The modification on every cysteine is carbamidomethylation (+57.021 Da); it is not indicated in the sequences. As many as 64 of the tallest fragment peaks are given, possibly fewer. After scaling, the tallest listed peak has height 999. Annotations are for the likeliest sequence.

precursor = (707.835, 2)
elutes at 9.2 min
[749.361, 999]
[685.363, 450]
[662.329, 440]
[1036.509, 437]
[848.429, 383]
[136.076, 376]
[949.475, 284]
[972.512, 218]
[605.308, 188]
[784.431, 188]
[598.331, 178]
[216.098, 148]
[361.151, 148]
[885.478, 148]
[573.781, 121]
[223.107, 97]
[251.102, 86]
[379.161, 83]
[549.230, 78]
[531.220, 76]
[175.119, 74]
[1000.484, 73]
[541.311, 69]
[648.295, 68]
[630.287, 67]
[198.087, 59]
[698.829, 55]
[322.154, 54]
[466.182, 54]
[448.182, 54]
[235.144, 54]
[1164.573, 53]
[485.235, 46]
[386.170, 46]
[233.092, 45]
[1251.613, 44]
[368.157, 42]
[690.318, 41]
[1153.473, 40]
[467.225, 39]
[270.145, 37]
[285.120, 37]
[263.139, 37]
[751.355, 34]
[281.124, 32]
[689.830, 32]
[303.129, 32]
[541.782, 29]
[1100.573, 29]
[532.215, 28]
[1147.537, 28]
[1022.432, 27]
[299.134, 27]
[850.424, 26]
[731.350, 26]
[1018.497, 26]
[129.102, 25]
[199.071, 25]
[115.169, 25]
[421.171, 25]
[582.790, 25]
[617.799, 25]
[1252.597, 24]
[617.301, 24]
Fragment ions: 175.119 [y1 +R], 322.154 [y2 +M(ox)], 605.308 [y5 +PSV], 662.329 [y6 +G], 749.361 [y7 +S], 848.429 [y8 +V], 949.475 [y9 +T], 1036.509 [y10 +S], 1164.573 [y11 +Q], 582.790 [y11^2], 251.102 [b2 +YS], 379.161 [b3 +Q], 541.311 [y5-CH4SO], 598.331 [y6-CH4SO], 685.363 [y7-CH4SO], 731.350 [y7-H2O], 784.431 [y8-CH4SO], 885.478 [y9-CH4SO], 972.512 [y10-CH4SO], 1018.497 [y10-H2O], 1100.573 [y11-CH4SO], 1147.537 [y11-NH3], 573.781 [y11-H2O^2], 617.301 [y12-H2O^2], 233.092 [b2-H2O], 361.151 [b3-H2O], 448.182 [b4-H2O], 549.230 [b5-H2O], 648.295 [b6-H2O], 223.107 [a2], 698.829 [parent-H2O^2], 198.087 [int SQ-H2O], 216.098 [int SQ], 285.120 [int SQS-H2O], 303.129 [int SQS], 136.076 [immonium Y], 617.799 [y12-H2O^2 iso1]
Peptide: YSQSTVSGPSVM(ox)R, probability 99%
Modifications: oxidation on M12
Theoretical neutral mass: 1413.6558 Da
Explained intensity: 85%
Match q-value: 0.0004
From protein: Keratin 93 (krt94, A0A6A4SY98)
Organism: Scophthalmus maximus
Residues whose order the peaks leave open: Y1-S2, P9-V11

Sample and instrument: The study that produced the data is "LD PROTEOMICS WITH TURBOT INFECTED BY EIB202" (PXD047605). The sample comes from Scophthalmus maximus. Recorded for this sample: material: liver lipid droplets; time: 48 hours post-injection; treatment: PBS injection (control). Proteins were cut into peptides with trypsin. The instrument was Q Exactive HF, and the fragmentation method was HCD.